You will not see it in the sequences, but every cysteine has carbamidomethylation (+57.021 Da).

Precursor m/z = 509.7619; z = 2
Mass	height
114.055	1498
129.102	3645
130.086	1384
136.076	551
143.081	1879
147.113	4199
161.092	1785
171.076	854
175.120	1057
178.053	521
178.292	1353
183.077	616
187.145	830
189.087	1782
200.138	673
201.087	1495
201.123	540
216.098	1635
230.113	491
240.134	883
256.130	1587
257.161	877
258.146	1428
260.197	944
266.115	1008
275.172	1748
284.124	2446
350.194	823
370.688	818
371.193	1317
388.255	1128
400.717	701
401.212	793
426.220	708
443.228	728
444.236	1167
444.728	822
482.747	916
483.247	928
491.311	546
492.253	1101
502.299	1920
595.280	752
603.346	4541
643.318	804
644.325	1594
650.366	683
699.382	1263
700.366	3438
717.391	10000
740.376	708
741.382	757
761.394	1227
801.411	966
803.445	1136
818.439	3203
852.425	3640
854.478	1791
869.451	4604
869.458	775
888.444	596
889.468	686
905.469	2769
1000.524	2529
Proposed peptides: {"(ac)-ASTNTNLQK": 0.99}
Mods: acetylation on the N-terminus
Formula: C41H71N13O17
Calculated monoisotopic mass: 1017.5091 Da
Precursor mass error: +0.2 ppm
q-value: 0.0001
Neutral mass: 1017.509 Da
Residues whose order the peaks leave open: none
Identified fragments: 114.055 [b1+]; 129.102 [y1-H2O+]; 130.086 [y1-NH3+]; 147.113 [y1+]; 161.092 [internal ST-CO]; 171.076 [internal ST-H2O]; 183.077 [b2-H2O+]; 189.087 [internal ST]; 201.087 [b2+]; 216.098 [internal TN]; 257.161 [y2-H2O+]; 258.146 [y2-NH3+]; 275.172 [y2+]; 284.124 [b3-H2O+]; 350.194 [y6-H2O++]; 388.255 [y3+]; 400.717 [y7-H2O++]; 401.212 [y7-NH3++]; 443.228 [internal NTNL]; 444.236 [y8-H2O++]; 444.728 [y8-NH3++]; 502.299 [y4+]; 603.346 [y5+]; 699.382 [y6-H2O+]; 700.366 [y6-NH3+]; 717.391 [y6+]; 801.411 [y7-NH3+]; 818.439 [y7+]; 888.444 [y8-NH3+]; 905.469 [y8+]

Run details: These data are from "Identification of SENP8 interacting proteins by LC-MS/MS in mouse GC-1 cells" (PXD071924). The sample derives from Mus musculus. Experimental condition: strain: GC-1 spermatogonial cell line; material: cell lysate; genotype: Flag-SENP8 overexpression; extract: anti-Flag immunoprecipitation, in-gel digest. Digestion enzyme: trypsin. Recorded on Orbitrap Fusion Lumos. Where isotope peaks gave a fragment's charge, it was converted to its singly charged m/z.